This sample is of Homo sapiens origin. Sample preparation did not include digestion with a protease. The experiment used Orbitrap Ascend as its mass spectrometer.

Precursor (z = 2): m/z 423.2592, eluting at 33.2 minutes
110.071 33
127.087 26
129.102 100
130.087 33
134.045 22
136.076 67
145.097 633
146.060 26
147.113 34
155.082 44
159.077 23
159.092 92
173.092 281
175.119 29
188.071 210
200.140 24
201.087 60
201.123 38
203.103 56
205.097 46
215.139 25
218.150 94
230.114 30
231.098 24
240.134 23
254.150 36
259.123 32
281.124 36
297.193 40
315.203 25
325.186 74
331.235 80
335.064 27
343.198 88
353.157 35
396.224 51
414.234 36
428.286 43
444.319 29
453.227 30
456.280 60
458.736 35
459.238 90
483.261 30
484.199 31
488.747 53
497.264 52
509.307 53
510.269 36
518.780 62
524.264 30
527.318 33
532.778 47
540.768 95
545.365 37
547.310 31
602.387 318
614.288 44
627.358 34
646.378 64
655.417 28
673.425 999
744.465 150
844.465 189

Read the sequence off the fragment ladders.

Taking the precursor at m/z 423.2592 with its charge of 2+, we get a neutral mass of 844.504 Da.

y fragments, read from the C-terminus, starting with one water and one proton (19.018):
y1 147.113: +128.095 = K
y2 218.150: +71.037 = A
y3 331.235: +113.085 = L/I
y4 444.319: +113.084 = L/I
y5 545.365: +101.046 = T
y6 602.387: +57.022 = G
y7 673.425: +71.038 = A
y8 744.465: +71.040 = A
Last y ion to MH+: 101.05 = T

The matching peptide is TAAGTLIAK; 844.502 Da is its calculated mass. Caveat: nothing in these steps tells L from I.

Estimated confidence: 99%
Interpreted peaks: y1 147.11, y2 218.15, y3 331.24, y4 444.32, y5 545.37, y6 602.39, y7 673.43, y8 744.47, b2 173.09, y1-H2O 129.10, y1-NH3 130.09, y2-H2O 200.14, y2-NH3 201.12, y7-H2O 655.42, b2-H2O 155.08, a2 145.10, int(GT) 159.08, int(TL) 215.14, int(AGT) 230.11, int(AGTL) 343.20